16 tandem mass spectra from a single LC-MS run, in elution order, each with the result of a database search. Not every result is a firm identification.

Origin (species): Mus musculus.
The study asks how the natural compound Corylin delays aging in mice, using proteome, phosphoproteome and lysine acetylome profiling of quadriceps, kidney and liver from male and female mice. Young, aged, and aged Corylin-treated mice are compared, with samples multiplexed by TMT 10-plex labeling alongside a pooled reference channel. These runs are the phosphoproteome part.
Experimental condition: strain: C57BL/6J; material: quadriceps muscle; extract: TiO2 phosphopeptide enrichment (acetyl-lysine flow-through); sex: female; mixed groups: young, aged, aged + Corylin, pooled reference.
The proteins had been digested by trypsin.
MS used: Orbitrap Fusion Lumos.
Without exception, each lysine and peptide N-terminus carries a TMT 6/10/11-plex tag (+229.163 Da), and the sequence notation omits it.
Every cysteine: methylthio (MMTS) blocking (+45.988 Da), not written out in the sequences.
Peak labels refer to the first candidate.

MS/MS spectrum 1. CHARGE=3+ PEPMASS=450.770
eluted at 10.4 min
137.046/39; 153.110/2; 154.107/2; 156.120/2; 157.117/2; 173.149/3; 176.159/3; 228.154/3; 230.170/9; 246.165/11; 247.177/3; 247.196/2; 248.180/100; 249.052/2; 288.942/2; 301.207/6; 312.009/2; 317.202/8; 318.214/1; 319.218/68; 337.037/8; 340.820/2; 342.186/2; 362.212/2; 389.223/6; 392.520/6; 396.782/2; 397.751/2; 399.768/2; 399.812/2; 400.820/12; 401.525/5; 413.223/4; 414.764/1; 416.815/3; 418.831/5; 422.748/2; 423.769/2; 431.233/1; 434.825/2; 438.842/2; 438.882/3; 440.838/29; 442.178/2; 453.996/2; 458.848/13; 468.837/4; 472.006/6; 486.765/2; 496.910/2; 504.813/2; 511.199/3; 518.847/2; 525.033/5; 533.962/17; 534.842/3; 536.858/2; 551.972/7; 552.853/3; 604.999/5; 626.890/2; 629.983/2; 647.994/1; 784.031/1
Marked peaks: none made
Rank 1: unknown
Precursor neutral mass: 1349.288 Da

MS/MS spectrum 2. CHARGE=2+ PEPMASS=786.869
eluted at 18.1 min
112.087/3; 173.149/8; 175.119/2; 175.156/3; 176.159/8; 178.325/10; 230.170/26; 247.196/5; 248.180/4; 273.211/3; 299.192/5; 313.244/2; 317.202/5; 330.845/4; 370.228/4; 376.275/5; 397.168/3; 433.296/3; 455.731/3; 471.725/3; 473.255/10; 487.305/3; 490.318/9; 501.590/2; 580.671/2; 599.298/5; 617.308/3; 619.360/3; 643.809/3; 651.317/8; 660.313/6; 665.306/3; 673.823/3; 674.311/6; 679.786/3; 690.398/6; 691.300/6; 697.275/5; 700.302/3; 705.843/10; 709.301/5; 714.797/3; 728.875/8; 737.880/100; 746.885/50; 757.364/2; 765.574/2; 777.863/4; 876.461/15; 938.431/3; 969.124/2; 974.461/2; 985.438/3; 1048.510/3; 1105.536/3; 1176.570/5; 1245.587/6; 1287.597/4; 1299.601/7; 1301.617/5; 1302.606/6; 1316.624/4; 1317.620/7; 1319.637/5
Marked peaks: none made
Rank 1: no peptide assigned
Precursor neutral mass: 1571.723 Da

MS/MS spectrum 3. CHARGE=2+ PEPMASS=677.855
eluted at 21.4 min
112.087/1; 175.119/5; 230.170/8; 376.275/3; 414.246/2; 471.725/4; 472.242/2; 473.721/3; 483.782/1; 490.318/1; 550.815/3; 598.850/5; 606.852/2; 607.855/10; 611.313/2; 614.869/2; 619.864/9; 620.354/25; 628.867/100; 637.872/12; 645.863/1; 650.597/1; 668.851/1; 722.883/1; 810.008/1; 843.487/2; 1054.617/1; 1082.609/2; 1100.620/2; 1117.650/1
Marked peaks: y1 +R (175.119), b5 (843.487), y4-98 (414.246), b8-98 (1082.609), prec-98^2 (628.867), prec-18^2 (668.851), R-17 immonium (112.087), whole tag (230.170)
Rank 1: LTRNES(+79.97)VAR (confidence 0.50)
Precursor neutral mass: 1353.695 Da

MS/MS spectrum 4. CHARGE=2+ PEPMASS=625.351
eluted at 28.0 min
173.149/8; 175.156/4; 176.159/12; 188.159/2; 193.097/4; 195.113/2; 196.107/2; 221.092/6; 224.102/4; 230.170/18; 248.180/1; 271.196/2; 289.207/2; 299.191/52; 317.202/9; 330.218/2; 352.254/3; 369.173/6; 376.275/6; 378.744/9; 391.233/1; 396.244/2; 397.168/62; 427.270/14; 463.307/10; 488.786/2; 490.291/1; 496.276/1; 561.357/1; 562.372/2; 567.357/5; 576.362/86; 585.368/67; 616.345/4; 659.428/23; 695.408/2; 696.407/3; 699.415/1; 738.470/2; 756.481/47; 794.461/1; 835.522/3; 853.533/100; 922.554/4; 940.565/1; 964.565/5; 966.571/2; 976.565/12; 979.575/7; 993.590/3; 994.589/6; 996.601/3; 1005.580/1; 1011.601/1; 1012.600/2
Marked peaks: y1 +K (376.275), y2 +S (463.307), y3 +V (562.372), y4 +P (659.428), y4^2 (330.218), y5 +P (756.481), y5^2 (378.744), y6 +P (853.533), y6^2 (427.270), b1 +S(+79.97) (397.168), y5-18 (738.470), y6-18 (835.522), b2-98 (396.244), a1 (369.173), prec-98^2 (576.362), prec-18^2 (616.345), int. PP (195.113), int. PPPV (391.233), whole tag (230.170)
Rank 1: S(+79.97)PPPVSK (confidence 0.95)
Modified residues: phosphorylation on S1; Monoisotopic mass: 1248.6885 Da; Matched intensity: 62%; Precursor neutral mass: 1248.687 Da

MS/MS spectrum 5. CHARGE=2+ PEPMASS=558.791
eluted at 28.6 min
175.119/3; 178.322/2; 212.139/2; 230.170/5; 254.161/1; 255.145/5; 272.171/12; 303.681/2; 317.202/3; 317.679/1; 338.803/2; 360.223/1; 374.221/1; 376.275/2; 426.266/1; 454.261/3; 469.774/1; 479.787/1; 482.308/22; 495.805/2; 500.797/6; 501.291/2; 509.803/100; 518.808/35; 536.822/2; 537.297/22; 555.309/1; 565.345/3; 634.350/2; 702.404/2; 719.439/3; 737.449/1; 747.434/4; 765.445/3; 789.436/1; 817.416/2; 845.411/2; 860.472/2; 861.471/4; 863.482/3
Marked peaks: y1 +R (175.119), y2 +P (272.171), y4 +PI (482.308), b1 +S (317.202), b2 +H (454.261), b5 +T(+79.97)PI (845.411), y2-18 (254.161), y2-17 (255.145), y5-98 (565.345), y6-98 (702.404), b3-98 (537.297), b4-98 (634.350), b4-98^2 (317.679), b5-98 (747.434), b5-98^2 (374.221), a2 (426.266), a5 (817.416), prec-98^2 (509.803), whole tag (230.170)
Rank 1: SHT(+79.97)PIPR (confidence 0.95)
Modified residues: phosphorylation on T3; Monoisotopic mass: 1115.5691 Da; Matched intensity: 71%; Precursor neutral mass: 1115.567 Da

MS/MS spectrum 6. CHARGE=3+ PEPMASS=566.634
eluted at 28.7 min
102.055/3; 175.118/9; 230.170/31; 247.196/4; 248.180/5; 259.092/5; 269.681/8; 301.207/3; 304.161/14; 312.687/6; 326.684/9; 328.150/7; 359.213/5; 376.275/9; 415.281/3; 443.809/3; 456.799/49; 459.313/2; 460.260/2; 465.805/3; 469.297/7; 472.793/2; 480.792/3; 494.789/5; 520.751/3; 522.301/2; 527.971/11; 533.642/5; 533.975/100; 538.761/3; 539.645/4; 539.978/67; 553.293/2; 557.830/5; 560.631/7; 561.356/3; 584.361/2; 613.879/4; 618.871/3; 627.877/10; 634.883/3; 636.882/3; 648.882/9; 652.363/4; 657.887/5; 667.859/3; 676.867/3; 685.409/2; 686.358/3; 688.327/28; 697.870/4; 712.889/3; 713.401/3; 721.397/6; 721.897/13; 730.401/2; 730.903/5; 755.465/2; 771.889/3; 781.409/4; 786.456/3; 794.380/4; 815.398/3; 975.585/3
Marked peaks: y1 +R (175.118), y2 +E (304.161), y6 (688.327), b1 +E (359.213), b3^2 +LK (415.281), b8^2 (697.870), b4-98^2 (456.799), b7-98^2 (584.361), b8-98^2 (648.882), b9-98^2 (713.401), prec-98^3 (533.975), prec-18^3 (560.631), int. EE (259.092), int. LKT(+79.97) (652.363), E immonium (102.055), whole tag (230.170)
Rank 1: ELKT(+79.97)PSAEER (confidence 0.70)
Precursor neutral mass: 1696.880 Da

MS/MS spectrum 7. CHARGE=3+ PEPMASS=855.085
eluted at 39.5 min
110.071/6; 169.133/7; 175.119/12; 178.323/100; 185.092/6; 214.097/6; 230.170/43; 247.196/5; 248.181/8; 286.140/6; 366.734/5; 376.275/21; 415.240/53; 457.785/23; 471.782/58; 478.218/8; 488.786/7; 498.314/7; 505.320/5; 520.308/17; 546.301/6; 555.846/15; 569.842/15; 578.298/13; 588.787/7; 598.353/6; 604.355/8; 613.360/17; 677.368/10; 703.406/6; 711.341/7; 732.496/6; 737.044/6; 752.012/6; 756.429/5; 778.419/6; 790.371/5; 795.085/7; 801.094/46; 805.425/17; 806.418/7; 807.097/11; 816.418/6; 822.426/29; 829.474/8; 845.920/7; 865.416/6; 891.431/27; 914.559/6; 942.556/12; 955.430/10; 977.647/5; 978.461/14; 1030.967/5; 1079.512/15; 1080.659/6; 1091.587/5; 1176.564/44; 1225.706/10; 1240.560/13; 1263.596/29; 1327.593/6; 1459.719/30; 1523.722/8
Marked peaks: y1 +R (175.119), y6 (711.341), y8 +PM(+15.99) (955.430), y8^2 (478.218), y11 +PTS (1240.560), y12 +S (1327.593), y14 +PV (1523.722), y8-64 (891.431), y9-64 (978.461), y10-64 (1079.512), y11-64 (1176.564), y12-64 (1263.596), y14-64 (1459.719), b6-98 (829.474), b6-98^2 (415.240), b7-98 (942.556), b7-98^2 (471.782), b8-98^2 (520.308), b9-98^2 (569.842), b10-98 (1225.706), b10-98^2 (613.360), prec-98^3 (822.426), int. SPT (286.140), whole tag (230.170)
Rank 1: TVRSSS(+79.97)LPVSPTSPM(+15.99)SQYASR (confidence 0.60); TVRSS(+79.97)SLPVSPTSPM(+15.99)SQYASR (confidence 0.10); T(+79.97)VRSSSLPVSPTSPM(+15.99)SQYASR (confidence 0.10); TVRS(+79.97)SSLPVSPTSPM(+15.99)SQYASR (confidence 0.05)
Same sequence; the site is what is uncertain.
Precursor neutral mass: 2562.233 Da

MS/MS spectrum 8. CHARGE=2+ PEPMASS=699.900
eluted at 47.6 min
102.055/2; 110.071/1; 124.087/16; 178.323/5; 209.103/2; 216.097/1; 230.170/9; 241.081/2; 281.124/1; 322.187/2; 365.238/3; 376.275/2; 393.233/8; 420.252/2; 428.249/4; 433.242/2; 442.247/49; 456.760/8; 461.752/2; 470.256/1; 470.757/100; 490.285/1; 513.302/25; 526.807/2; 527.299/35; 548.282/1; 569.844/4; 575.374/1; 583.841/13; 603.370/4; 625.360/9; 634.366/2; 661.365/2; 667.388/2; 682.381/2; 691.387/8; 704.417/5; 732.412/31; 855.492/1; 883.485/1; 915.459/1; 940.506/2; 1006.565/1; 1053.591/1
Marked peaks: none made
Rank 1: no confident match
Precursor neutral mass: 1397.785 Da

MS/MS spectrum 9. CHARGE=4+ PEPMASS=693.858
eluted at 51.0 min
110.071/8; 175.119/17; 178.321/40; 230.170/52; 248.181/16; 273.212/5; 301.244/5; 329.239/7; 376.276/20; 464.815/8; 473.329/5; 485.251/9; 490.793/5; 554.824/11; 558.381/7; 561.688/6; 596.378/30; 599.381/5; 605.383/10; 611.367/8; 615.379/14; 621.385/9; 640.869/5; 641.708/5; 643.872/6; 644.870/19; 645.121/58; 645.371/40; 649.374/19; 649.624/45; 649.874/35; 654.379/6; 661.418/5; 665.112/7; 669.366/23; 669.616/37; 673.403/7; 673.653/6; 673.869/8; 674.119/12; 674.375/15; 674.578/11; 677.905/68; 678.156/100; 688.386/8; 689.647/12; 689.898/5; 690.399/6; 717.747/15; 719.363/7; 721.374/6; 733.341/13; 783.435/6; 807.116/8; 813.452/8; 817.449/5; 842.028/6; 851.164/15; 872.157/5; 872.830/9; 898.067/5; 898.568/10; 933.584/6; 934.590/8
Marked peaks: none made
Rank 1: unidentified
Precursor neutral mass: 2771.403 Da

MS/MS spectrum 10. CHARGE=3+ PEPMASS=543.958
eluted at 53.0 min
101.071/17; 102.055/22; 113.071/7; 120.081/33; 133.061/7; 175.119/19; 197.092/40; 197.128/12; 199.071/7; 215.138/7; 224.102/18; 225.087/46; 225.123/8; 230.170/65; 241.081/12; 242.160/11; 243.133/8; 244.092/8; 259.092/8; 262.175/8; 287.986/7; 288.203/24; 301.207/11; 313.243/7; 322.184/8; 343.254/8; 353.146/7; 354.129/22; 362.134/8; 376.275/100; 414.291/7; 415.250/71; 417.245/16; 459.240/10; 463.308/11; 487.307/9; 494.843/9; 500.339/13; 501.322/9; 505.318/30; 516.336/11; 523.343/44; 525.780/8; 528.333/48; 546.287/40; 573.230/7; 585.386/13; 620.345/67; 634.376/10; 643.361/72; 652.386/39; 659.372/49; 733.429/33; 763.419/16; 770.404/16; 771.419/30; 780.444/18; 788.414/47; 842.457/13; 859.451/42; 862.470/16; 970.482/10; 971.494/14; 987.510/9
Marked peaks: none made
Rank 1: unassigned
Precursor neutral mass: 1628.852 Da

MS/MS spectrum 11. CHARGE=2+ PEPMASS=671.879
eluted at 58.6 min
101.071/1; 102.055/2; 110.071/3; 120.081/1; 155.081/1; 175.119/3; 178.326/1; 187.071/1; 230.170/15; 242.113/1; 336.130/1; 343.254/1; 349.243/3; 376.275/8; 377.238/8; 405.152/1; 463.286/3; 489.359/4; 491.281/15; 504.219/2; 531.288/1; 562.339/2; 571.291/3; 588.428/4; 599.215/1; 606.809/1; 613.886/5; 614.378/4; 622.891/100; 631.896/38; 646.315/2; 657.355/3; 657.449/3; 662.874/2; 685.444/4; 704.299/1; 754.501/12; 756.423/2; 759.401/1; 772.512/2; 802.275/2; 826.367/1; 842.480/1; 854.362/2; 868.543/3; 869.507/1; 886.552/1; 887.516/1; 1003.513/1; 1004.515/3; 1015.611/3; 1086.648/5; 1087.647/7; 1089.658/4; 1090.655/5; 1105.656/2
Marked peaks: y1 +K (376.275), y2 +L (489.359), y3 +V (588.428), b1 +F (377.238), b2 +N (491.281), y4-98 (657.449), y5-98 (754.501), y6-98 (868.543), b4-98 (657.355), b5-98 (756.423), b6-98 (869.507), a1 (349.243), a2 (463.286), prec-98^2 (622.891), prec-18^2 (662.874), F immonium (120.081), whole tag (230.170)
Rank 1: FNPS(+79.97)VLK (confidence 0.90)
Modified residues: phosphorylation on S4; Monoisotopic mass: 1341.7463 Da; Matched intensity: 60%; Precursor neutral mass: 1341.743 Da

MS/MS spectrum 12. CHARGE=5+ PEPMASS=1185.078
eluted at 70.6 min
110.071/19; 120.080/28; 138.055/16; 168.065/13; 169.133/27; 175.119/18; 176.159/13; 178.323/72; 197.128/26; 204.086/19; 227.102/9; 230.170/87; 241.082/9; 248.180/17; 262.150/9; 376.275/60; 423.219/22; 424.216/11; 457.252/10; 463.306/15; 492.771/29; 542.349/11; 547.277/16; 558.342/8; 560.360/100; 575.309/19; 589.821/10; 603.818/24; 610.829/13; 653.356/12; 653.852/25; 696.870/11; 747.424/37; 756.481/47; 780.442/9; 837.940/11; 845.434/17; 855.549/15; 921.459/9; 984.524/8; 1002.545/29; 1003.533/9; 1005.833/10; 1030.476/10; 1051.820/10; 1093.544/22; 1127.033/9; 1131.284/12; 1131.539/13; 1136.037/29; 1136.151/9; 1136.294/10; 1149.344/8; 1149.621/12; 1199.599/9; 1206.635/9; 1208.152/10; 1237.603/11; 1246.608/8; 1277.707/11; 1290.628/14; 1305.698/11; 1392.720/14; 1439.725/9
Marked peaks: none made
Rank 1: no peptide assigned
Precursor neutral mass: 5920.354 Da

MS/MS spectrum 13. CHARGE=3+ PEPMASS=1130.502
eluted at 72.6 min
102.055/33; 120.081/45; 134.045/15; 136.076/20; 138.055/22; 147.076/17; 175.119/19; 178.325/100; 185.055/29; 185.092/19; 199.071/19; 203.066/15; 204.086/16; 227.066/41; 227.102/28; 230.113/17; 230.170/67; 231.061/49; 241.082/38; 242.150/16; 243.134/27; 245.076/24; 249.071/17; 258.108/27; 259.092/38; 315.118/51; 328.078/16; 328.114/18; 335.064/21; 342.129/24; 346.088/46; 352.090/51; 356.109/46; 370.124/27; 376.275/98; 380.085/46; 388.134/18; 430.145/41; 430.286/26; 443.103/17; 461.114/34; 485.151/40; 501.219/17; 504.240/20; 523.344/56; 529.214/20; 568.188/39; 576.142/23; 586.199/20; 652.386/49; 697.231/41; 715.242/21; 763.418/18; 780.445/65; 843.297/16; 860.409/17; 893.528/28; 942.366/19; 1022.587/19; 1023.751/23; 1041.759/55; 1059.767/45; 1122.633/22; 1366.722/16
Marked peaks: none made
Rank 1: no peptide assigned
Precursor neutral mass: 3388.484 Da

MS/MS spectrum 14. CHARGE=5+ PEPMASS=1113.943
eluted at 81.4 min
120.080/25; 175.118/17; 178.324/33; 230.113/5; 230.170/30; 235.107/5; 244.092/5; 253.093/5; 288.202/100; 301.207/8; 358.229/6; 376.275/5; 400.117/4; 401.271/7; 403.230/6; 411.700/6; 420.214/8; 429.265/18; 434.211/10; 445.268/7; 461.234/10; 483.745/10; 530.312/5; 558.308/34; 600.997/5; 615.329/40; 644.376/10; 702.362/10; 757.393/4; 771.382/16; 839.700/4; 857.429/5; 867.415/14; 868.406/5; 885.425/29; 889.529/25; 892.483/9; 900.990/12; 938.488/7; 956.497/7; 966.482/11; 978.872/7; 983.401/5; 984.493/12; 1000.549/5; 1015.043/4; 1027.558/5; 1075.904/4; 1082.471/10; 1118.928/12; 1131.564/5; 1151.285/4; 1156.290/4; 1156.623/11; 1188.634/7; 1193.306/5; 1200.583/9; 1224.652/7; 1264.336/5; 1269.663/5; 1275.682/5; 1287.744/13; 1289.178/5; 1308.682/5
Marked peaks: none made
Rank 1: no reliable match
Precursor neutral mass: 5564.679 Da

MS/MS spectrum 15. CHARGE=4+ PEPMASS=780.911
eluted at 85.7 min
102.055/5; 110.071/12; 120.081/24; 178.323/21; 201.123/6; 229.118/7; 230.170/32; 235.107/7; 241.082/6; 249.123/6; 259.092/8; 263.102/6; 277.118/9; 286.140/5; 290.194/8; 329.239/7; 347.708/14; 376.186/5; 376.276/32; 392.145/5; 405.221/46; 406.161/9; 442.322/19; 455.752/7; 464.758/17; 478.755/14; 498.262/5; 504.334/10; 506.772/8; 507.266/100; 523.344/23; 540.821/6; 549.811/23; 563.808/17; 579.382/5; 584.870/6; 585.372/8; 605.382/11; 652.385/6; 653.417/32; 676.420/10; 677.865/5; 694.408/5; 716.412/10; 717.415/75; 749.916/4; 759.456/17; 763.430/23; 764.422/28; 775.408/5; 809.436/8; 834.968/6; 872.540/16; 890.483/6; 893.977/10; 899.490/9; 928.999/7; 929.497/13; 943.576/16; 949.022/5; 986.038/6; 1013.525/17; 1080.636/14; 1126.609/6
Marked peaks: none made
Rank 1: no confident match
Precursor neutral mass: 3119.615 Da

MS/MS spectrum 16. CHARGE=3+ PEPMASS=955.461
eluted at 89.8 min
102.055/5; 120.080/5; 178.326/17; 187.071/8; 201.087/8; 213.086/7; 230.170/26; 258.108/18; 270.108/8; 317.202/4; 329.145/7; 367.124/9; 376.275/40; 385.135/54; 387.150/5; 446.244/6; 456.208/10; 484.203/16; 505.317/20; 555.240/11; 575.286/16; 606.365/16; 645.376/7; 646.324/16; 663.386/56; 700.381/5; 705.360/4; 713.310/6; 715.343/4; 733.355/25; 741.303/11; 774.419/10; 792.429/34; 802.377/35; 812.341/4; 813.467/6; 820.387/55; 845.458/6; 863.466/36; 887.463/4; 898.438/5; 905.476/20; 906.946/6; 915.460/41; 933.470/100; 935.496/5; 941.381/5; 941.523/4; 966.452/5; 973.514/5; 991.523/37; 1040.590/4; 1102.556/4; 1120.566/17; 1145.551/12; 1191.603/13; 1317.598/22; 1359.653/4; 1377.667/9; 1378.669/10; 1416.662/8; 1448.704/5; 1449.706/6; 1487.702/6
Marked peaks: y1 +K (376.275), y2 +E (505.317), y3 +T (606.365), y4 +G (663.386), y5 +E (792.429), y6 +A (863.466), y8 +GA (991.523), y9 +E (1120.566), y10 +A (1191.603), y12 +GE (1377.667), y13 +A (1448.704), b1 +S (317.202), b2 +E (446.244), b3 +E (575.286), b4 +A (646.324), b5 +S (733.355), b6 +S (820.387), b7 +L (933.470), y4-18 (645.376), y5-18 (774.419), y6-18 (845.458), y8-18 (973.514), y9-18 (1102.556), y12-18 (1359.653), b5-18 (715.343), b6-18 (802.377), b7-18 (915.460), a5 (705.360), a7 (905.476), int. GE (187.071), int. EA (201.087), int. AGE (258.108), int. AGEA (329.145), int. GEAE (387.150), E immonium (102.055), whole tag (230.170), y12 13C (1378.669), y13 13C (1449.706)
Rank 1: SEEASSLPNGDVAGEAEGAAEGTEK picked at isotope +1 (confidence 0.90)
Modified residues: only the fixed ones; Monoisotopic mass: 2862.3772 Da; Matched intensity: 74%; Precursor neutral mass: 2863.361 Da (M+1 peak)